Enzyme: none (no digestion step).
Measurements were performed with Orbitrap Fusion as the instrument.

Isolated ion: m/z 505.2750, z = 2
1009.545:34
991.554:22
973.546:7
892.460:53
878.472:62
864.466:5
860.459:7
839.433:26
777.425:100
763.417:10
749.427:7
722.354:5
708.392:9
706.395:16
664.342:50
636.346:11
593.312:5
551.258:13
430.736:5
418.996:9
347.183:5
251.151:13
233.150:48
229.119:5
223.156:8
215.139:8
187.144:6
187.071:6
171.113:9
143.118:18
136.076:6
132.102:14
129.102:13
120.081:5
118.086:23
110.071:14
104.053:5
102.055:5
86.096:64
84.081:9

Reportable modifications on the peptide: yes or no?
No, none.

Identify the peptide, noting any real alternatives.
GLMKYIGEV, firm

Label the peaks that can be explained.
immonium K-17 (84.081) | immonium L/I (86.096) | immonium E (102.055) | immonium M (104.053) | y1 (118.086) | immonium Y (136.076) | a2 (143.118) | b2 (171.113) | y2-18 (229.119) | b5 (593.312) | b6 (706.395) | y6 (708.392) | b7 (763.417) | y7 (839.433) | a8 (864.466) | b8 (892.460) | parent (1009.545)